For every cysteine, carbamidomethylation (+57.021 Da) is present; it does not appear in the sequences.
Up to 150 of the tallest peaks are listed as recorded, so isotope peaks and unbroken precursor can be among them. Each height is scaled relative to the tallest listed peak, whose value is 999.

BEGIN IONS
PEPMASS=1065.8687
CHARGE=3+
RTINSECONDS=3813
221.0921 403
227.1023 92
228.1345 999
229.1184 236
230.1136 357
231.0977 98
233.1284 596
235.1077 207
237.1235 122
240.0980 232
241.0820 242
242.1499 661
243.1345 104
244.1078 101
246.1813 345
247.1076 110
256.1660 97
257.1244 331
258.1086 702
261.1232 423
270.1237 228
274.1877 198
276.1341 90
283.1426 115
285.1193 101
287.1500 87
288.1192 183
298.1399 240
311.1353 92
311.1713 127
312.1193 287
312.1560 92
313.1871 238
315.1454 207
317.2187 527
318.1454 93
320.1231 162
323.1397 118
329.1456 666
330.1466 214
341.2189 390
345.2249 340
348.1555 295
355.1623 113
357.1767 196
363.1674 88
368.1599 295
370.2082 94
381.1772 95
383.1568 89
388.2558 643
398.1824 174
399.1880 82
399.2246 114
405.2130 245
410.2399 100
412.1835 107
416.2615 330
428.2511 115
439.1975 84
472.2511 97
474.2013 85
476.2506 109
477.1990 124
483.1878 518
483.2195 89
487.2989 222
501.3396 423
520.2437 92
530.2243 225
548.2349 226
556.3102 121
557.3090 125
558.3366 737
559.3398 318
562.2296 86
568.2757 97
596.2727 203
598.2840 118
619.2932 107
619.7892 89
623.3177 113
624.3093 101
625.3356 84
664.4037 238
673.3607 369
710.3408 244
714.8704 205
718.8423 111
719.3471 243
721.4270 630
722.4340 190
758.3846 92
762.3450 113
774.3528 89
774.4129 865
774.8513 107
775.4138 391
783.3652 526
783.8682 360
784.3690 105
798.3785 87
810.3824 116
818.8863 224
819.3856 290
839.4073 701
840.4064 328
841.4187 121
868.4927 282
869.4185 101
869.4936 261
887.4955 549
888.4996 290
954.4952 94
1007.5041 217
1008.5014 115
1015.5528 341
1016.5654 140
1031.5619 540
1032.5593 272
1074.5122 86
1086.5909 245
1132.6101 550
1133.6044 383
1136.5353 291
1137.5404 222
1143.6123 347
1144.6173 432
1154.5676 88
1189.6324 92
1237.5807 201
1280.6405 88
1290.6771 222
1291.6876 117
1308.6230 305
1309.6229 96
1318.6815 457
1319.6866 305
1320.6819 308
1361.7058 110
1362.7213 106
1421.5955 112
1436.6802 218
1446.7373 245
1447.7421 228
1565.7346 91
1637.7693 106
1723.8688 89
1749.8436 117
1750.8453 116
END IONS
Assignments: y(2) +VK (246.1813), y(3) +A (317.2187), y(4) +A (388.2558), y(5) +L (501.3396), y(6) +Y (664.4037), y(7) +G (721.4270), y(8) +F (868.4927), y(9) +Y (1031.5619), y(10) +T (1132.6101), y(11) +W (1318.6815), y(12) +Q (1446.7373), b(2) +YG (221.0921), b(3) +F (368.1599), b(4) +D (483.1878), b(5) +I (596.2727), b(7) +SR (839.4073), b(9) +PA (1007.5041), b(10) +E (1136.5353), b(11) +T (1237.5807), b(11)(2+) (619.2932), b(12) +A (1308.6230), b(13) +Q (1436.6802), b(13)(2+) (718.8423), b(14) +E (1565.7346), b(14)(2+) (783.3652), b(15)(2+) +A (818.8863), b(16) +I (1749.8436), y(12)-H2O(2+) (714.8704), b(14)-H2O(2+) (774.3528), b(14)-NH3(2+) (774.8513), b(19)-NH3(2+) (1074.5122), a(5) (568.2757), int AAV (242.1499), int LAA (256.1660), int PAE (298.1399), int AQE-H2O (311.1353), int AIQ (313.1871), int GFD (320.1231), int AQE (329.1456), int PAET (399.1880), int GYLA (405.2130), int TYF (412.1835), int DISR (472.2511), int PAETAQ (598.2840), int AQE+i (330.1466), b(11)(2+)+i (619.7892), y(7)+i (722.4340), b(14)(2+)+i (783.8682), b(14)(2+)+2i (784.3690), b(15)(2+)+i (819.3856), b(7)+i (840.4064), y(8)+i (869.4936), b(9)+i (1008.5014), y(9)+i (1032.5593), y(10)+i (1133.6044), b(10)+i (1137.5404), b(12)+i (1309.6229), y(11)+i (1319.6866), y(11)+2i (1320.6819), y(12)+i (1447.7421), b(16)+i (1750.8453)
Sequences that fit:
* YGFDISRPAETAQEAIQWTYFGYLAAVK, 99%
PTMs: none; Formula: C150H215N35O43; Intensity explained: 47%; Bond coverage: 23 of 27; Protein's organism: Vibrio anguillarum; Neutral mass: 3194.584 Da; Stretches of unproven order: Y1-G2, S6-R7, P8-A9, V27-K28

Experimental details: The sample comes from Vibrio anguillarum. enzyme=trypsin. Instrument = Q Exactive; fragmentation = HCD.